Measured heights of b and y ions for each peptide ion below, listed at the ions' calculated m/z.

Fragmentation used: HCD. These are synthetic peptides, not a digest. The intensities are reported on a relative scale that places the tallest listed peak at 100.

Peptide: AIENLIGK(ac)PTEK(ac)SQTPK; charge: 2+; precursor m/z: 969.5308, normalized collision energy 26
1057.5524[100%] = y9;
1284.6794[75%] = y11;
541.2980[39%] = b5;
1397.7634[21%] = y12;
428.2140[15%] = b4;
881.5091[14%] = b8;
654.3821[13%] = b6;
244.1656[11%] = y2;
1227.6580[11%] = y10;
560.3038[8%] = y5;
960.4996[7%] = y8;
185.1284[6%] = b2;
730.4094[6%] = y6;
345.2133[5%] = y3;
314.1711[3%] = b3;
711.4036[3%] = b7;
1465.7897[2%] = b13;
699.3854[1%] = y12++;
859.4520[1%] = y7;
1510.8475[1%] = y13

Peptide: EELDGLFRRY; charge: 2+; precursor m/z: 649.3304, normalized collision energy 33
406.2323[100%] = y6++;
520.2878[17%] = y8++;
558.7935[15%] = b9++;
259.0925[11%] = b2;
584.8091[10%] = y9++;
338.1823[4%] = y2;
463.7458[3%] = y7++;
182.0812[2%] = y1;
811.4573[2%] = y6;
960.4785[2%] = b8

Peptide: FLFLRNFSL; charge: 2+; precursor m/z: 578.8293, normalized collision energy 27
896.4988[100%] = y7;
261.1598[26%] = b2;
749.4304[23%] = y6;
219.1339[13%] = y2;
636.3464[11%] = y5;
938.5247[11%] = b7;
1009.5829[10%] = y8;
1025.5568[9%] = b8;
132.1019[8%] = y1;
408.2282[6%] = b3;
791.4563[6%] = b6;
448.7531[3%] = y7++;
677.4133[3%] = b5;
469.7660[2%] = b7++;
513.2820[2%] = b8++

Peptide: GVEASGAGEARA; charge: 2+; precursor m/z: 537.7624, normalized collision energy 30
718.3478[100%] = y8;
631.3158[69%] = y7;
789.3849[63%] = y9;
157.0972[55%] = b2;
503.2572[53%] = y5;
918.4276[38%] = y10;
286.1397[37%] = b3;
574.2944[21%] = y6;
317.1932[14%] = y3;
357.1768[11%] = b4;
444.2089[7%] = b5;
359.6776[6%] = y8++;
446.2358[6%] = y4;
246.1561[4%] = y2;
572.2675[3%] = b7;
316.1616[2%] = y7++;
459.7174[2%] = y10++;
501.2303[2%] = b6;
509.2516[1%] = y11++

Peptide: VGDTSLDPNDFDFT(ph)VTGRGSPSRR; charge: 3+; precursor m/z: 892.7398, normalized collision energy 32
994.9523[100%] = y17++;
175.1190[33%] = y1;
272.1241[23%] = b3;
688.3148[23%] = b7;
831.8911[21%] = y14++;
700.8434[20%] = y12++;
1052.4658[20%] = y18++;
1152.5239[16%] = y20++;
157.0972[14%] = b2;
460.2038[11%] = b5;
1109.0078[10%] = y19++;
536.8021[9%] = y10++;
573.2878[9%] = b6;
1203.0477[9%] = y21++;
373.1718[8%] = b4

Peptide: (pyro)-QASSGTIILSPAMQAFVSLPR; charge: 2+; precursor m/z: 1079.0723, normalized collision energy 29
1216.6506[100%] = y11;
1303.6827[91%] = y12;
1416.7667[52%] = y13;
741.3777[37%] = b8;
1529.8508[34%] = y14;
628.2937[30%] = b7;
272.1717[29%] = y2;
515.2096[28%] = b6;
472.2878[17%] = y4;
854.4618[13%] = b9;
385.2558[11%] = y3;
941.4938[8%] = b10;
917.5203[7%] = y8;
571.3562[6%] = y5;
718.4246[6%] = y6;
1048.5608[6%] = y9;
1642.9349[6%] = y15;
789.4617[5%] = y7;
175.1190[4%] = y1;
357.1405[4%] = b4;
608.8290[3%] = y11++;
652.3450[3%] = y12++;
1119.5979[3%] = y10;
414.1619[2%] = b5